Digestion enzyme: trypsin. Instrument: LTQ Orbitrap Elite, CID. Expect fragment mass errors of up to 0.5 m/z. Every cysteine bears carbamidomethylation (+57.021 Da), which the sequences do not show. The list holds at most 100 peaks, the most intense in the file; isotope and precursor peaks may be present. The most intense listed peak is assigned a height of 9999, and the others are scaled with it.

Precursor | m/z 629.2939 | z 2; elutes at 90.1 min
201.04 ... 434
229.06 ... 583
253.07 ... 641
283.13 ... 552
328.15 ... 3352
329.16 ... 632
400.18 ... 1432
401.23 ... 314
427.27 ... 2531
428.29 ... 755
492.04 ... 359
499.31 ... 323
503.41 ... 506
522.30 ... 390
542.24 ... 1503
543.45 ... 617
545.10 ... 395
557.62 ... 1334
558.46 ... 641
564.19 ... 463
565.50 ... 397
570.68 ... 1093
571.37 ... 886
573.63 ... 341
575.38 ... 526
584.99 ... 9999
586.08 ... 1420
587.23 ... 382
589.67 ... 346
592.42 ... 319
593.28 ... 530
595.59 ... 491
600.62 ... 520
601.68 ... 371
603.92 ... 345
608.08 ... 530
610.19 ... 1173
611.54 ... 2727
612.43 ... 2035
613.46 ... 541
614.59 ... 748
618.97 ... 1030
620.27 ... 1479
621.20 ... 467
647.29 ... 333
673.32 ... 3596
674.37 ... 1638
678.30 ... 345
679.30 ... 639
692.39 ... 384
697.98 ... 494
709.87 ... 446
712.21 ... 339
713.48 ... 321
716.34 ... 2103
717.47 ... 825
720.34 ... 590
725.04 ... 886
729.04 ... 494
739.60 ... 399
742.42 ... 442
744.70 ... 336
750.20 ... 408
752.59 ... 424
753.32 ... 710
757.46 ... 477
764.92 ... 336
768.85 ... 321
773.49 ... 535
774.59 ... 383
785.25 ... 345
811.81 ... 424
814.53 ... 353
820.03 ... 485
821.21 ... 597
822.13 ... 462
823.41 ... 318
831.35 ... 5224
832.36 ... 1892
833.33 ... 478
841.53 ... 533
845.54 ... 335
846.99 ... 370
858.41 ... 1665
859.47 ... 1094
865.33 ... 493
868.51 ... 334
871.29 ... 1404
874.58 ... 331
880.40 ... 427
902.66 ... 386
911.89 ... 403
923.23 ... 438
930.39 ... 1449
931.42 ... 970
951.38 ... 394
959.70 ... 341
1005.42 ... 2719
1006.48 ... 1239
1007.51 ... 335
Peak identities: y2 +YA = 253.07; y3 +F = 400.18; y6 +MGQ = 716.34; y7 +D = 831.35; y8 +V = 930.39; b2 +DL = 229.06; b3 +V = 328.15; b4 +V = 427.27; b5 +D = 542.24; b6 +M = 673.32; b8 +GQ = 858.41; b9 +F = 1005.42; a2 = 201.04; parent-H2O++ = 620.27; y3 M+1 = 401.23; b4 M+1 = 428.29; b6 M+1 = 674.37; y6 M+1 = 717.47; y7 M+1 = 832.36; b8 M+1 = 859.47; y8 M+1 = 931.42; b9 M+1 = 1006.48
Peptide candidates:
#1 DLVVDMGQFYA, 99%
PTMs: none
Formula: C57H84N12O18S
Error: -1.2 ppm
Explained intensity: 41%
Bond coverage: 7 of 10